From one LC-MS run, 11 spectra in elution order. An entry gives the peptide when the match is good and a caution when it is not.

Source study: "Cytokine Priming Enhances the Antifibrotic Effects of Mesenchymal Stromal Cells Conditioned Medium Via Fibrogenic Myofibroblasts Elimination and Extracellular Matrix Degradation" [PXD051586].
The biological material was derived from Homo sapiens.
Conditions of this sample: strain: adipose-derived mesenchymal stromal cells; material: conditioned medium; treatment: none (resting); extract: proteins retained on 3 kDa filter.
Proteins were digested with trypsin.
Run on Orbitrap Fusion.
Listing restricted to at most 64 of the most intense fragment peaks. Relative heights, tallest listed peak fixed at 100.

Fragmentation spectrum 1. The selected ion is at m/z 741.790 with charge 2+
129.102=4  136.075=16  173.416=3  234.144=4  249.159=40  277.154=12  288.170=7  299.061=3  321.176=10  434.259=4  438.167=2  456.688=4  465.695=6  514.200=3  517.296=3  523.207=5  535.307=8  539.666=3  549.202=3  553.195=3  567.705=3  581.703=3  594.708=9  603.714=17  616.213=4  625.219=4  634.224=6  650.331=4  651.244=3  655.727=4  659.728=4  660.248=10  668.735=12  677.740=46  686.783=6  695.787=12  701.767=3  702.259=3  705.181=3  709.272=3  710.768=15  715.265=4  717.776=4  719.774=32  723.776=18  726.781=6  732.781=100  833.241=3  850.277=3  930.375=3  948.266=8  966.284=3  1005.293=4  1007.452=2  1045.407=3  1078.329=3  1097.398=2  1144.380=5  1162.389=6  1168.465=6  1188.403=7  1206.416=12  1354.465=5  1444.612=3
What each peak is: no ion series assigned
Candidate sequences: unidentified

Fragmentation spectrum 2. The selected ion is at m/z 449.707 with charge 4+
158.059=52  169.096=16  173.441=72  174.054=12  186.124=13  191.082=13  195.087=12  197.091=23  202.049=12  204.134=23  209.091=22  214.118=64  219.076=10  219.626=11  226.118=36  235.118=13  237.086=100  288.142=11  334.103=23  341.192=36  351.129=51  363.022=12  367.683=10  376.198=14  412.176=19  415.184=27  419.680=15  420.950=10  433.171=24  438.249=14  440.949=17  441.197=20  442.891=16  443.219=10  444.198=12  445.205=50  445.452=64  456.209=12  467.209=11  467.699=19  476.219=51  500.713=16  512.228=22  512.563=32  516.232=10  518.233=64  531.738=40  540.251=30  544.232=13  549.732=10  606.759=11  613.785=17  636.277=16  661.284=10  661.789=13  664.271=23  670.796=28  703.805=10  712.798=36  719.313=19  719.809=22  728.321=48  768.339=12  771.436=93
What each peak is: no ion series assigned
Candidate sequences: none found

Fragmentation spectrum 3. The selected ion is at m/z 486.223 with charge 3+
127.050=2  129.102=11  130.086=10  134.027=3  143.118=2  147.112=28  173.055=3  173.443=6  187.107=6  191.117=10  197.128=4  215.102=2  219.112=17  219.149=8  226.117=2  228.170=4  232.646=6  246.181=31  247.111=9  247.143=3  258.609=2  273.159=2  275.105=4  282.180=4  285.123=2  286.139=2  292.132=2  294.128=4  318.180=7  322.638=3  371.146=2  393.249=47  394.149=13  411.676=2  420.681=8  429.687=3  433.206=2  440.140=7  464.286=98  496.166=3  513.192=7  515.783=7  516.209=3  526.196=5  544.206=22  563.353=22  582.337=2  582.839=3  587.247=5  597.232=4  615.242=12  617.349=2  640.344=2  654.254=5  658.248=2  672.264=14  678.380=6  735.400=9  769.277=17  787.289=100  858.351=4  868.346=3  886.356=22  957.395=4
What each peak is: no ion series assigned
Candidate sequences: unassigned

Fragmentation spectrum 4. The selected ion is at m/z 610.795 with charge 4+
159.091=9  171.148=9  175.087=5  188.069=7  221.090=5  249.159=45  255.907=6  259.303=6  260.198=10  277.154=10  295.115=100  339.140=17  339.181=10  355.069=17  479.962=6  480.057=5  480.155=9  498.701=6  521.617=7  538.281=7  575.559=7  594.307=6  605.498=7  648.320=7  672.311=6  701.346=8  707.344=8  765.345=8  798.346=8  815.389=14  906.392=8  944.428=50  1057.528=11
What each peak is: 260.198 = y(2), 538.281 = y(4), 701.346 = y(5), 815.389 = y(6), 944.428 = y(7), 1057.528 = y(8), 798.346 = y(6)-NH3
Candidate sequences:
- GEDTSM(+15.99)NLVQKYLENYYDLK via the M+1 peak, probability 85%
Elemental formula: C107H163N25O38S
Explained intensity: 24%
Source protein: Stromelysin-1 (MMP3, P08254)
Residues: 26-45
Species: Homo sapiens
Residues the ladder does not order: G1-Y12, Y17-D18, L19-K20

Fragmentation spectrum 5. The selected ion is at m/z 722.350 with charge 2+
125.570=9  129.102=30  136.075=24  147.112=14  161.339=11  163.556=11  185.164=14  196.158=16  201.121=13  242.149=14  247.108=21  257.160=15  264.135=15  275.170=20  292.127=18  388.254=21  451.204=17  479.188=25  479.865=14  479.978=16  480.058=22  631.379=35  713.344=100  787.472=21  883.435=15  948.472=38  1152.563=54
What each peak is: 147.112 = y(1), 275.170 = y(2), 388.254 = y(3), 631.379 = y(6), 787.472 = y(7), 948.472 = y(8), 1152.563 = y(10), 292.127 = b(2), 479.188 = b(8)++, 129.102 = y(1)-H2O, 257.160 = y(2)-H2O, 264.135 = a(2), 713.344 = precursor-H2O++, 242.149 = int. IQ, 136.075 = immonium Y
Candidate sequences:
- QYGFC(+58.01)K(+27.99)GSVIQK, probability 90%
Elemental formula: C64H98N16O20S
Explained intensity: 71%
Source protein: Alpha-2-HS-glycoprotein (AHSG, P12763)
Residues: 226-237
Species: Bos taurus
Residues the ladder does not order: Q1-Y2, G3-F4, G7-S8

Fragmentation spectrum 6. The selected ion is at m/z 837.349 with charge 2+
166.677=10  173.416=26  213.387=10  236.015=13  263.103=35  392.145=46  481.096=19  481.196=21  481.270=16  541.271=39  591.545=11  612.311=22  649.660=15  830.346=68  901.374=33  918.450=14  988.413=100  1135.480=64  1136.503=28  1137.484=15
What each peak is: 541.271 = y(5), 612.311 = y(6), 830.346 = y(8), 988.413 = y(10), 1135.480 = y(11), 263.103 = b(2), 392.145 = b(3), 901.374 = b(8)
Candidate sequences:
- FDEFFSAGC(+58.01)APGS(+27.99)PR, probability 85%
Elemental formula: C74H100N18O25S
Explained intensity: 67%
Source protein: Serotransferrin (TF, Q29443)
Residues: 499-513
Species: Bos taurus
Residues the ladder does not order: F1-D2, S6-A7, P11-R15

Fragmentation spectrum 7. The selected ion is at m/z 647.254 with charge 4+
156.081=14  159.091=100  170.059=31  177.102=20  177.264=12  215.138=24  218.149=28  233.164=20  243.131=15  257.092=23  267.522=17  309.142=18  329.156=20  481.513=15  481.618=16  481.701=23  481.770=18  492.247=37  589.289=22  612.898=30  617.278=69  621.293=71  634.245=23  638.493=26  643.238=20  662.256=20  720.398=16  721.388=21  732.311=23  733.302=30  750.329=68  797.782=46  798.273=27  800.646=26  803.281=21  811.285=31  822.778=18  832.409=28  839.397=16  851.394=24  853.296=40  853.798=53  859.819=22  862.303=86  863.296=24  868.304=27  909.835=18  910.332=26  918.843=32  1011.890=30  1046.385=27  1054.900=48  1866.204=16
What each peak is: 218.149 = y(2), 492.247 = y(4), 621.293 = y(5), 851.394 = y(7), 797.782 = y(13)++, 862.303 = y(14)++, 918.843 = y(15)++, 1054.900 = y(19)++, 750.329 = b(8), 733.302 = y(6)-NH3, 853.296 = y(14)-H2O++, 853.798 = y(14)-NH3++, 909.835 = y(15)-H2O++, 910.332 = y(15)-NH3++, 1046.385 = y(19)-NH3++, 732.311 = b(8)-H2O, 159.091 = immonium W
Candidate sequences:
- WSGFSGGAIEC(+58.01)ETAENTEEC(+58.01)IAK, carrying a calcium ion in place of two protons (+37.947 Da) at an undetermined site, probability 40%

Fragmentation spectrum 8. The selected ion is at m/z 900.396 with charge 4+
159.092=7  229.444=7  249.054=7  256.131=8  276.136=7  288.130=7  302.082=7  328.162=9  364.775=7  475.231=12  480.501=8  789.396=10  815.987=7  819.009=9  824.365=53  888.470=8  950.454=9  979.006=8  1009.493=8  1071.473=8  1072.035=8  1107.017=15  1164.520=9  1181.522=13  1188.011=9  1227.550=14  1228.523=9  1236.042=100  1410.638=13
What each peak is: 950.454 = y(9), 789.396 = y(14)++, 1107.017 = y(20)++, 1236.042 = y(22)++, 824.365 = y(22)+++, 328.162 = b(4), 475.231 = b(5), 1227.550 = y(22)-NH3++, 249.054 = int. SC(+58.01)
Candidate sequences:
- AAANFFSASC(+58.01)VPC(+58.01)ADQSSFPKLC(+58.01)QLC(+58.01)AGKGTDK via the M+1 peak, probability 60%

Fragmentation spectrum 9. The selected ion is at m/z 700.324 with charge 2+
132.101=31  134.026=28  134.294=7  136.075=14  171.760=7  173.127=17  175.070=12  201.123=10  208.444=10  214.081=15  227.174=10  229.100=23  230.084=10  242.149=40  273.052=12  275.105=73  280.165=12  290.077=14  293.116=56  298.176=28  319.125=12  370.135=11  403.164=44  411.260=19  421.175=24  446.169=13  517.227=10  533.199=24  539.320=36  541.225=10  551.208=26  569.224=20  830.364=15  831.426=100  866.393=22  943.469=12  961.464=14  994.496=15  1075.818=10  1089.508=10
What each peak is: 132.101 = y(1), 293.116 = y(2), 421.175 = y(3), 831.426 = y(7), 994.496 = y(8), 175.070 = b(2), 319.125 = b(4), 569.224 = b(6), 866.393 = b(9), 275.105 = y(2)-H2O, 403.164 = y(3)-H2O, 517.227 = y(4)-NH3, 214.081 = b(3)-H2O, 551.208 = b(6)-H2O, 961.464 = b(10)-H2O, 1089.508 = b(11)-H2O, 541.225 = a(6), 173.127 = int. SL-CO, 201.123 = int. SL, 227.174 = int. LL, 242.149 = int. LQ, 280.165 = int. PSL-H2O, 298.176 = int. PSL, 411.260 = int. PSLL, 539.320 = int. PSLLQ, 136.075 = immonium Y
Candidate sequences:
- SSGSSYPSLLQC(+58.01)L, probability 99%
Elemental formula: C59H94N14O23S
Explained intensity: 78%
Source protein: Trypsin (P00761)
Residues: 134-146
Species: Sus scrofa
Specificity: one end was not made by the enzyme
Residues the ladder does not order: G3-S4, P7-L9

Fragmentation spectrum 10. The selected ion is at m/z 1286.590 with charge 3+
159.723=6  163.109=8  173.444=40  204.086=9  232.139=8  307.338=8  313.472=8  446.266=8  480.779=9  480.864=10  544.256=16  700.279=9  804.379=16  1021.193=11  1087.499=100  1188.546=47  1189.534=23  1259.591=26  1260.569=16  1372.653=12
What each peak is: 232.139 = y(2), 446.266 = y(4), 804.379 = y(8), 1087.499 = y(11), 544.256 = y(11)++, 1188.546 = y(12), 1259.591 = y(13), 1372.653 = y(14)
Candidate sequences:
- LEEGTYSC(+58.01)LATNELGSAESSVDVALATPGEGGEDTLGR via the M+1 peak, probability 60%

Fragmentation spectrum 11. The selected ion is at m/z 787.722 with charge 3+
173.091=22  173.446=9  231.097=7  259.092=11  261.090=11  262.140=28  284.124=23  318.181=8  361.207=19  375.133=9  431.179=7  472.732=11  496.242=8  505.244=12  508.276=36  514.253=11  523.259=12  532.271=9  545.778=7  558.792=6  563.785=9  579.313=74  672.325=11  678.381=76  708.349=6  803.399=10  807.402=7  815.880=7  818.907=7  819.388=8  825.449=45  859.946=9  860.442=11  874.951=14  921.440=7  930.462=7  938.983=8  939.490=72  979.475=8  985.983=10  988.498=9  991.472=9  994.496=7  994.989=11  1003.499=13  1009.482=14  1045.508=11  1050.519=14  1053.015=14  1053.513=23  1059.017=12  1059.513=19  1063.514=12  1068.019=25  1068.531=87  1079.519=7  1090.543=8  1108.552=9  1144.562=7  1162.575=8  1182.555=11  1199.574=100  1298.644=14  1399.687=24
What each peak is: 262.140 = y(2), 361.207 = y(3), 508.276 = y(4), 579.313 = y(5), 678.381 = y(6), 825.449 = y(7), 939.490 = y(8), 1068.531 = y(9), 1199.574 = y(10), 1298.644 = y(11), 1399.687 = y(12), 173.091 = b(2), 431.179 = b(4), 672.325 = b(6), 1063.514 = b(8), 1162.575 = b(9), 1050.519 = b(17)++, 1182.555 = y(10)-NH3, 284.124 = b(3)-H2O, 472.732 = b(7)-H2O++, 1045.508 = b(8)-H2O, 523.259 = b(8)-H2O++, 1144.562 = b(9)-H2O, 231.097 = int. TE, 259.092 = int. EE, 261.090 = int. ME, 318.181 = int. FVA, 375.133 = int. MEN
Candidate sequences:
- ATEEQLK(+162.05)TVMENFVAFVDK, probability 90%
Elemental formula: C104H165N23O37S
Explained intensity: 68%
Source protein: Albumin (ALB, P02769)
Residues: 562-580
Species: Bos taurus
Residues the ladder does not order: A1-T2, Q5-L6, D18-K19